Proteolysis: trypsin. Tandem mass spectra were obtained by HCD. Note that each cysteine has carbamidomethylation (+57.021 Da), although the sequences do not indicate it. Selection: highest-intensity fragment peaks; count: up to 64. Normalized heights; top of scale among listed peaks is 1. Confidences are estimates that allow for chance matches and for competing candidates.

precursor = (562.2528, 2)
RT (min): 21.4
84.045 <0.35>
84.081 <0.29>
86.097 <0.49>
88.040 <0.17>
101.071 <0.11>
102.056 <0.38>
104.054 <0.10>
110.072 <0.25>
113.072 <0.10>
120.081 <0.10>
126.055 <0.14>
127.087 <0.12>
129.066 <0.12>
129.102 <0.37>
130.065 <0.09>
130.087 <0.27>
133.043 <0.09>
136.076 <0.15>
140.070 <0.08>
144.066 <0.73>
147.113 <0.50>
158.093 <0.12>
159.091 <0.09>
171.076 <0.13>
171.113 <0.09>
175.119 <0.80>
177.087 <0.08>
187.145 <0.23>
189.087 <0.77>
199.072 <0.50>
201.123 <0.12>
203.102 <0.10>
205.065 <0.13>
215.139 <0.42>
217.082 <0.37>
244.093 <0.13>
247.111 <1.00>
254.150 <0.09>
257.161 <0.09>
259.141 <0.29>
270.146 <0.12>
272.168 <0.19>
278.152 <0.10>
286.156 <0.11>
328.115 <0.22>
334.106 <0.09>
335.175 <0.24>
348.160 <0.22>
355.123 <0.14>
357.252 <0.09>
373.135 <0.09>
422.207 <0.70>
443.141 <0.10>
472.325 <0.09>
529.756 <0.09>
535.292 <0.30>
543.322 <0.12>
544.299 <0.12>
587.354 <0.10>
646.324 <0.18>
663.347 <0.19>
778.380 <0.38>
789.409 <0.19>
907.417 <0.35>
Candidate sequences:
- DTEDQISGMK: 0.99
Bond coverage: 8 of 9
Neutral mass: 1122.491 Da
Annotation:
189.087: a2
422.207: y4
199.072: b2-H2O
147.113: y1
86.097: imm. L/I
102.056: imm. E
778.380: y7
129.102: y1-H2O
217.082: b2
907.417: y8
84.045: imm. E-H2O
535.292: y5
259.141: y5-H2O++
84.081: imm. K-NH3
130.087: y1-NH3
335.175: y3
328.115: b3-H2O
663.347: y6
646.324: y6-NH3
88.040: a1
355.123: internal-EDQ-H2O
244.093: internal-DQ
201.123: internal-IS
101.071: imm. Q
104.054: imm. M
278.152: y2
443.141: b4-H2O
373.135: internal-EDQ